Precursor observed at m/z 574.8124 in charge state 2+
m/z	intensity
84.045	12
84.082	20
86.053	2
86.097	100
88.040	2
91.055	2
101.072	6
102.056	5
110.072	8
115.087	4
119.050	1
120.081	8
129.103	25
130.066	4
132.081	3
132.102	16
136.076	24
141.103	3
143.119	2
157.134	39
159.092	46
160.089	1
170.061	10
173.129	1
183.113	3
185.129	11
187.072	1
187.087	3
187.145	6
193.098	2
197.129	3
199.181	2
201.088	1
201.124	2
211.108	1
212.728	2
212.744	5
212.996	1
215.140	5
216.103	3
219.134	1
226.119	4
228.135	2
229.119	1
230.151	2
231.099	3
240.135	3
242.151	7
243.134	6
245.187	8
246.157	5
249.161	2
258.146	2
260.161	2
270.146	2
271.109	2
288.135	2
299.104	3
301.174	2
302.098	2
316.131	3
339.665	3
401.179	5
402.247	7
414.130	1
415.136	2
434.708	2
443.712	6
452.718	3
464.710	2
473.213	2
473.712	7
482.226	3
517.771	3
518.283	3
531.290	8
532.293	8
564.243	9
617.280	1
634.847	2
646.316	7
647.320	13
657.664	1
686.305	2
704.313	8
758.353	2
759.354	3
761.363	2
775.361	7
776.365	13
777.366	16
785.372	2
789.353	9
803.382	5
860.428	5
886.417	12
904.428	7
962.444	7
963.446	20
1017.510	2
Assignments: y1 +L at 132.102; y2 +I at 245.187; b2 +KE at 258.146; b5 +EET at 617.280; b6 +S at 704.313; b7 +V at 803.382; b8 +T at 904.428; b8++ at 452.718; b9 +I at 1017.510; b2-H2O at 240.135; b6-H2O at 686.305; b7-H2O at 785.372; b8-H2O at 886.417; b8-H2O++ at 443.712; a2 at 230.151; imm. E-H2O at 84.045; imm. K-NH3 at 84.082; imm. L/I at 86.097; imm. E at 102.056
Candidates, best first: {"KEEETSVTIL": 0.90}
Mods: none | Formula: C49H85N11O20 | Calculated monoisotopic mass: 1147.5972 Da | Precursor mass error: +11.3 ppm | Explained intensity: 32% | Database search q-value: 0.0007 | Source protein: Sperm surface protein Sp17 (SPA17, Q15506) | Residues: 95-104 | Organism: Homo sapiens | Neutral mass: 1147.610 Da

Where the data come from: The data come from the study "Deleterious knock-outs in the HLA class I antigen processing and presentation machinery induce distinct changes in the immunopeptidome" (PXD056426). The sample is from Homo sapiens. Conditions of this sample: strain: HAP1; material: cultured cells; extract: HLA class I immunopeptides (W6/32 immunoprecipitation). Prep note: protease digestion skipped. Instrument = Q Exactive HF; fragmentation = HCD.